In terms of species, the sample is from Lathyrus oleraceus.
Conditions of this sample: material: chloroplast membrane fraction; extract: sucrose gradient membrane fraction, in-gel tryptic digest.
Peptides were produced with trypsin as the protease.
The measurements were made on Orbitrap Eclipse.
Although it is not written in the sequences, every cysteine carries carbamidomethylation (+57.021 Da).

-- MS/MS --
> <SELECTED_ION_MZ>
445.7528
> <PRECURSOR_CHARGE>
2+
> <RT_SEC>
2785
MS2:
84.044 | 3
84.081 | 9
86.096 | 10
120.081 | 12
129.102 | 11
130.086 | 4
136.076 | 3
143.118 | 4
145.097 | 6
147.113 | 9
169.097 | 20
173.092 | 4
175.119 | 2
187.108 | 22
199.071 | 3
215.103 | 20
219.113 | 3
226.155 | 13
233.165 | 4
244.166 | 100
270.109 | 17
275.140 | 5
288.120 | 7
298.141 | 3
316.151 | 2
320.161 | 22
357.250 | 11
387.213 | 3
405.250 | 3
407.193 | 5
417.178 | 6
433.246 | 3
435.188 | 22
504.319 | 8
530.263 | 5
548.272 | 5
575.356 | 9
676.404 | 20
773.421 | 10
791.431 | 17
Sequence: VDTAFIPK, 99%
Modified residues: none; Molecular formula: C42H67N9O12; Precursor mass error: +0.1 ppm; Share of listed intensity explained: 85%; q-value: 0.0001; Source protein: Biotin carboxylase (KIW84_070615, A0A9D4VGS8); Residues: 508-515
Assignments: 84.08 [immonium K-NH3], 86.10 [immonium L/I], 120.08 [immonium F], 129.10 [y1-H2O], 130.09 [y1-NH3], 145.10 [internal TA-CO], 147.11 [y1], 173.09 [internal TA], 187.11 [a2], 215.10 [b2], 219.11 [internal AF], 226.16 [y2-H2O], 244.17 [y2], 270.11 [internal DTA-H2O], 288.12 [internal DTA], 298.14 [b3-H2O], 316.15 [b3], 320.16 [internal TAF], 357.25 [y3], 387.21 [y7-H2O^2], 433.25 [internal TAFI], 435.19 [internal DTAF], 504.32 [y4], 575.36 [y5], 676.40 [y6], 773.42 [y7-H2O], 791.43 [y7]